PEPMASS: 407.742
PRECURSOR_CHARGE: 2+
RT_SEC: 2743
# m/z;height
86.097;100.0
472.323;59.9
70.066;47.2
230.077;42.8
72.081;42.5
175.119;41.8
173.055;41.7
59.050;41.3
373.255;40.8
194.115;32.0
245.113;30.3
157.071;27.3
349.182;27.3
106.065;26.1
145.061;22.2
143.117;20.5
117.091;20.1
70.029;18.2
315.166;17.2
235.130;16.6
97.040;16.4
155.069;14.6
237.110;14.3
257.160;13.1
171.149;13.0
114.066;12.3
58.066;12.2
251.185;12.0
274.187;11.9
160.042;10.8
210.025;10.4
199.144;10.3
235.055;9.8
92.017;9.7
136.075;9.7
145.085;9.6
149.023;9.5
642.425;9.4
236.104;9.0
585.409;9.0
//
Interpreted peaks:
72.08	immonium V
86.10	immonium L/I
145.06	a2
171.15	VV-CO internal
173.06	b2
175.12	y1
199.14	VV internal
230.08	b3
257.16	y2-NH3
274.19	y2
373.26	y3
472.32	y4
585.41	y5
642.43	y6
Possible identities: {"N[Deamidated]GGLVVVR": "confident, 98%"}
Formula: C35H63N11O11; Cleavages seen: 6 of 7; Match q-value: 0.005; Protein's organism: Mycolicibacterium smegmatis; Observed mass: 813.469 Da

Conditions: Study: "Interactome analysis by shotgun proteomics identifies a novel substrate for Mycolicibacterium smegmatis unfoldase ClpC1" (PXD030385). The origin of the sample is Mycolicibacterium smegmatis MC2 155. Conditions of this sample: strain: MC2155; treatment: anti-FLAG co-immunoprecipitation. Peptides were generated by digestion with trypsin. Instrument for these spectra: Q Exactive.